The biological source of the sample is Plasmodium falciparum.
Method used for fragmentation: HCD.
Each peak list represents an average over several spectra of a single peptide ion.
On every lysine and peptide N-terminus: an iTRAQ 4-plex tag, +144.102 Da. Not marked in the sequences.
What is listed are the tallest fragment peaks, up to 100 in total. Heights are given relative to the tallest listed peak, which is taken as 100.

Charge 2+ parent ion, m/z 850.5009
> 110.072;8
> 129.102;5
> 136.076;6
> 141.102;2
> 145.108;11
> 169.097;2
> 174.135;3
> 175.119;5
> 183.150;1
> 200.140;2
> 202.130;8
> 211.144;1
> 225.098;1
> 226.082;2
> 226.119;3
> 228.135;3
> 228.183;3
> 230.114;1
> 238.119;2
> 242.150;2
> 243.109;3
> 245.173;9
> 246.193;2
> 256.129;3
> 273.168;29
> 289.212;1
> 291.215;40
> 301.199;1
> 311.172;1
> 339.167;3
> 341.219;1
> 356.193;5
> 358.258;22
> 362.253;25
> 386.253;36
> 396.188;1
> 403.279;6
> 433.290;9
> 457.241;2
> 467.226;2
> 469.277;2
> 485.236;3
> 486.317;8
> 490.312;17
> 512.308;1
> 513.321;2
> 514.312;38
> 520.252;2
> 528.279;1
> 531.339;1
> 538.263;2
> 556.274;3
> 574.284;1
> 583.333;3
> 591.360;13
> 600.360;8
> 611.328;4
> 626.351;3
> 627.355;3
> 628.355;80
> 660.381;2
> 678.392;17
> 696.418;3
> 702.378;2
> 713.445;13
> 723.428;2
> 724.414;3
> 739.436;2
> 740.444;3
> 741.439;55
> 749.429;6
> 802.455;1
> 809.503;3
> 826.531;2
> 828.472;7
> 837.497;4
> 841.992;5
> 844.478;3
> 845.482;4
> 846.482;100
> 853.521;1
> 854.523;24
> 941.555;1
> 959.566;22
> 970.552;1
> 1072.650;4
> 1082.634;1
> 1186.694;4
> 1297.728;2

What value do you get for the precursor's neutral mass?
1698.987 Da, i.e. (m/z − 1.00728) × 2.

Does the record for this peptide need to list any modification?
Modifications to report: none.

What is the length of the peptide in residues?
The peptide has 15 residues.

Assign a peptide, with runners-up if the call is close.
GALQNIIPASTGAAK
ID confidence: 0.99

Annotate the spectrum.
141.102 [internal PA-CO], 145.108 [tag ion], 169.097 [internal PA], 174.135 [a1], 183.150 [internal IP-CO], 200.140 [internal NI-CO], 202.130 [b1], 211.144 [internal IP], 228.135 [internal NI], 230.114 [internal TGA], 238.119 [internal PAS-H2O], 242.150 [internal LQ], 243.109 [internal QN], 245.173 [a2], 256.129 [internal PAS], 273.168 [b2], 291.215 [y1], 341.219 [internal NII], 356.193 [internal LQN], 358.258 [a3], 362.253 [y2], 386.253 [b3], 433.290 [y3], 469.277 [internal LQNI], 485.236 [internal PASTGA], 486.317 [a4], 490.312 [y4], 514.312 [b4], 591.360 [y5], 600.360 [a5], 611.328 [b5-NH3], 628.355 [b5], 660.381 [y6-H2O], 678.392 [y6], 713.445 [a6], 723.428 [b6-H2O], 724.414 [b6-NH3], 741.439 [b6], 749.429 [y7], 826.531 [a7], 828.472 [y8-H2O], 837.497 [b7-NH3], 841.992 [parent-NH3^2], 846.482 [y8], 854.523 [b7], 941.555 [y9-H2O], 959.566 [y9], 1072.650 [y10], 1186.694 [y11], 1297.728 [y12-NH3]

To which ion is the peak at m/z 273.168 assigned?
What appears at m/z 273.168 is b2, namely the first 2 residues (GA), charge 1+.

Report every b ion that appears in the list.
b1, b2, b3, b4, b5, b6 and b7.

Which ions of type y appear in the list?
y1, y2, y3, y4, y5, y6, y7, y8, y9, y10 and y11.